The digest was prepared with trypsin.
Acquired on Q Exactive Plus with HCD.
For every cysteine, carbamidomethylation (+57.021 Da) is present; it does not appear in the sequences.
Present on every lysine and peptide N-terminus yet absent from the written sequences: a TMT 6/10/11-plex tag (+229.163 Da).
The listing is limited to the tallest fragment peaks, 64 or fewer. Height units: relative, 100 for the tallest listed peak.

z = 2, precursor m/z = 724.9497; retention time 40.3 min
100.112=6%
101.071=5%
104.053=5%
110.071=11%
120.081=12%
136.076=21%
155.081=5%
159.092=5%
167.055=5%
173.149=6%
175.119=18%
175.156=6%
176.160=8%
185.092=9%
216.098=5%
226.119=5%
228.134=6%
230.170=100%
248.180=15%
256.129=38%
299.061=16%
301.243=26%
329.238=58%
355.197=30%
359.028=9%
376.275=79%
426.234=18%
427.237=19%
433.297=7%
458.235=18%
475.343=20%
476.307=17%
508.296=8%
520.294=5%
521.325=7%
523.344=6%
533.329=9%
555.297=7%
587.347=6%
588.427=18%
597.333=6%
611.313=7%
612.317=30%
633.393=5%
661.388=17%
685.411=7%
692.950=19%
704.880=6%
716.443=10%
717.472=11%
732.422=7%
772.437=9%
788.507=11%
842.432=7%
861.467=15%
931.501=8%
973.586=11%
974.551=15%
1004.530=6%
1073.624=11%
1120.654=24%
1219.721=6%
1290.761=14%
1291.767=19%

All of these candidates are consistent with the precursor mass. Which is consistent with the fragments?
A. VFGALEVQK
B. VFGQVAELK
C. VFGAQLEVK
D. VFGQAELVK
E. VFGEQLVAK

Answer D: VFGQAELVK.

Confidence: high
Interpreted peaks: 101.071 Q immonium, 120.081 F immonium, 230.170 tag ion, 301.243 a1, 329.238 b1, 376.275 y1, 475.343 y2, 476.307 b2, 533.329 b3, 588.427 y3, 633.393 a4, 661.388 b4, 717.472 y4, 732.422 b5, 788.507 y5, 861.467 b6, 973.586 y7, 974.551 b7, 1073.624 b8, 1120.654 y8
Likely co-fragmented peptide: NVLESM[Oxidation]QDGLGIVDPEGR [z=3] - 175.119 y1, 458.235 y4, 685.411 b4, 772.437 b5, 842.432 y8